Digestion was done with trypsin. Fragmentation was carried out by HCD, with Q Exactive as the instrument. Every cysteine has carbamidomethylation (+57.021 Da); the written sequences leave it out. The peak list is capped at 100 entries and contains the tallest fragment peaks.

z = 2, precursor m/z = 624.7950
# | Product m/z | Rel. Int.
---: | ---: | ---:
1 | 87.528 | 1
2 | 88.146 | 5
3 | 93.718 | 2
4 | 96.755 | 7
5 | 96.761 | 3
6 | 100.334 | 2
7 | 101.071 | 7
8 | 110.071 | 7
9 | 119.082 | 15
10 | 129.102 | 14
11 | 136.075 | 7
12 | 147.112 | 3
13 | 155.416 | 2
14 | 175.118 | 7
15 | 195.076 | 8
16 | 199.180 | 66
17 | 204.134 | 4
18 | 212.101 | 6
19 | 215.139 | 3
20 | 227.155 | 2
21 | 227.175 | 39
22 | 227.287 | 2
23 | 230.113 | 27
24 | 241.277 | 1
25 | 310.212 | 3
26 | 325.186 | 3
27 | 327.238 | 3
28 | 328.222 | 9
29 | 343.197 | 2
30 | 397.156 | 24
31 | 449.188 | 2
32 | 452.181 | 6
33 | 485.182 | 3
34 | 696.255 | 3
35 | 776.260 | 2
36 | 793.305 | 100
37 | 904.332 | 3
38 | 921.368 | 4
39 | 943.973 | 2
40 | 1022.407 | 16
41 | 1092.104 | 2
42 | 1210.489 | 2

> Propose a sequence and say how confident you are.
IITQPSCNCR
ID confidence: 0.99
Alternative assignments: none close

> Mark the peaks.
[(175.118, "y1"), (449.188, "y3"), (696.255, "y5"), (793.305, "y6"), (397.156, "y6^2+"), (921.368, "y7"), (1022.407, "y8"), (227.175, "b2"), (328.222, "b3"), (904.332, "y7-NH3"), (452.181, "y7-H2O^2+"), (310.212, "b3-H2O"), (199.180, "a2"), (212.101, "TQ-H2O internal"), (215.139, "IT internal"), (230.113, "TQ internal"), (325.186, "ITQ-H2O internal"), (343.197, "ITQ internal"), (101.071, "Q immonium")]

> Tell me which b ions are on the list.
b2 and b3.

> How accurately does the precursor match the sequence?
The error is +0.3 ppm, given a calculated m/z of 624.7948.